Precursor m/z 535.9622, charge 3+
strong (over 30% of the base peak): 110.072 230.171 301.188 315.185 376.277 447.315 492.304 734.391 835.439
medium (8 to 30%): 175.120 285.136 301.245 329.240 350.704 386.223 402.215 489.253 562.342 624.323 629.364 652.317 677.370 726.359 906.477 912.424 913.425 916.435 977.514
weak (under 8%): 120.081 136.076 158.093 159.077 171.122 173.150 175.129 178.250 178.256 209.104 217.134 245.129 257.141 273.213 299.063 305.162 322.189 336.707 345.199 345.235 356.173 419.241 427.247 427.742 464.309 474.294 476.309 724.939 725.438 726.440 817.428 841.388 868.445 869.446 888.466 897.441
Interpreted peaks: y1 +K[TMT6plex] = 376.28, y2 +A = 447.32, y3 +D = 562.34, y4 +D = 677.37, y5 +G = 734.39, y6 +T = 835.44, y7 +A = 906.48, y8 +A = 977.51, b1 +[TMT6plex]-V = 329.24, b2 +F = 476.31, b3 +H[Oxidation] = 629.36, b3++ = 315.19, b4++ +A = 350.70, b5++ +A = 386.22, y6-H2O = 817.43, y7-H2O = 888.47, b6-H2O++ = 427.74, a1 = 301.25, internal TG = 159.08, Imm-H = 110.07, Imm-F = 120.08, whole tag = 230.17
Best hit: [TMT6plex]-VFH[Oxidation]AATGDDAK[TMT6plex]
Assignment confidence: 65%
Other possibilities: none close
Neutral mass: 1604.865 Da

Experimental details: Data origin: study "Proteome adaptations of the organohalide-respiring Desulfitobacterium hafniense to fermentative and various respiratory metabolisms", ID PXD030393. The specimen is from Desulfitobacterium hafniense DCB-2. Proteolysis was carried out with trypsin. Acquisition: HCD on Orbitrap Fusion Lumos.